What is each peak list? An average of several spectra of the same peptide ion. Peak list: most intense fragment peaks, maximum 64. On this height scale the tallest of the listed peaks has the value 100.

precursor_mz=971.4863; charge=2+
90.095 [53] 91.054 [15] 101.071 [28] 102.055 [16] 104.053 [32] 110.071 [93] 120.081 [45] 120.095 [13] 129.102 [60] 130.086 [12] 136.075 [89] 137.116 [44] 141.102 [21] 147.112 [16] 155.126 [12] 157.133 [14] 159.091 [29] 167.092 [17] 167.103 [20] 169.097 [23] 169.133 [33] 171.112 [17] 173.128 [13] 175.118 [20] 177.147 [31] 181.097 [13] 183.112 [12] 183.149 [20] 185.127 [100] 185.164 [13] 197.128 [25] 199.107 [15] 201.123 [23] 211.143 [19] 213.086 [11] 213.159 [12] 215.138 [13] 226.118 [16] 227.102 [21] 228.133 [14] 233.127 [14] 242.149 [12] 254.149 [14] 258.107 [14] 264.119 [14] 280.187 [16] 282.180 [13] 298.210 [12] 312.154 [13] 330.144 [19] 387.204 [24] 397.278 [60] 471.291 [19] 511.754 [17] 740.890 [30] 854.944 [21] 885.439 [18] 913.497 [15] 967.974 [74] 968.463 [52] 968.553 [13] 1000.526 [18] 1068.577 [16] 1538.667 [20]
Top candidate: QDIDRWQSTSVNDVLR(+10)
Confidence in the match: fairly confident
Mods: a heavy SILAC label on R16
Formula: C75[13C]6H130N22[15N]4O29
Intensity explained: 16%
Backbone bonds with an ion: 5 of 15
Source protein: Vitamin B12 transporter BtuB (btuB, P06129)
Position in protein: 52-67
Organism: Escherichia coli
Assignments: {"a1": 101.071, "Imm-W": 159.091, "y1": 185.127, "y2": 298.210, "y3": 397.278, "y8": 913.497, "y9": 1000.526}

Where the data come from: Derived from Escherichia coli. The fragments were produced by HCD.